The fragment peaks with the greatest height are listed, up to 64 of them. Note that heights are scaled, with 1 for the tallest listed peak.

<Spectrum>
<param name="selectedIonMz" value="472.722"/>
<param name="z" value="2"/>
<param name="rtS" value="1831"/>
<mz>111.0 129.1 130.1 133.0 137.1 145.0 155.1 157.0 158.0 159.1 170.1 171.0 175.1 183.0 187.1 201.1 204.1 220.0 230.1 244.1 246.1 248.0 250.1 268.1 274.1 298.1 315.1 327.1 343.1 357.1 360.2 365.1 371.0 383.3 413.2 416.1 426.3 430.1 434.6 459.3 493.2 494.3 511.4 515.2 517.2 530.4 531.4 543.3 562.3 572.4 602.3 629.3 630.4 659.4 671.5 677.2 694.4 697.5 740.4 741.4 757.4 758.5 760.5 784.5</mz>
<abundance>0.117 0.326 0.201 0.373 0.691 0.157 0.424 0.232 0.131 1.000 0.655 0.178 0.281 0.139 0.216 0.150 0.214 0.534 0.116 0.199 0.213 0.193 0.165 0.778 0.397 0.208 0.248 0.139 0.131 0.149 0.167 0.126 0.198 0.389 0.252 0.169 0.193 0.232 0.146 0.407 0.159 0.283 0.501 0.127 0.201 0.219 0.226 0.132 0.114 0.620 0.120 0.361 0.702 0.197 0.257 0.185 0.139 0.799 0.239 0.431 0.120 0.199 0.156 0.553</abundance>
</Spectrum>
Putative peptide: C(+57.02)SWQDLK(+8.01)
Reliability: confident, 99%
Modifications: carbamidomethylation on C1 and a heavy SILAC label on K7
Chemical formula: C34[13C]6H61N9[15N]2O13S
Share of listed intensity explained: 35%
Backbone bonds with an ion: 6 of 6
Observed mass: 943.429 Da
Residues whose order the peaks leave open: none
Peak assignments:
a1: 133.0
y1-H2O: 137.1
y1: 155.1
immonium W: 159.1
a2: 220.0
b2-H2O: 230.1
b2: 248.0
y3: 383.3
b3-H2O: 416.1
y4-NH3: 494.3
y4: 511.4
b4: 562.3
b5: 677.2
y5: 697.5
y6: 784.5

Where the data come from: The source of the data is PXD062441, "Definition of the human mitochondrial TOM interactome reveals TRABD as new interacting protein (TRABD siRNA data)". The biological material was derived from Homo sapiens. The study maps the human mitochondrial TOM complex interactome and identifies TRABD as a new interactor. In this dataset, HEK293 cells were treated with TRABD siRNA or non-targeting siRNA, SILAC labelled, and lysates were mixed to measure the effect of TRABD knockdown on the cellular proteome, in four biological replicates with a label switch. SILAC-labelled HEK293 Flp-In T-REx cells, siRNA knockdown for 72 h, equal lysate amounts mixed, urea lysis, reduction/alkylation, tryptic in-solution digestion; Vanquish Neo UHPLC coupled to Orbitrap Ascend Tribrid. The sample: strain: HEK293 Flp-In T-REx; material: whole cell lysate; medium: SILAC DMEM high glucose with 10% dialyzed FBS; time: 72 h after siRNA transfection; silac mix: TRABD siRNA versus non-targeting siRNA. Proteolysis: trypsin. Fragmentation was carried out by HCD, with Orbitrap Ascend as the instrument. Fragment m/z values are accurate only to about 0.5.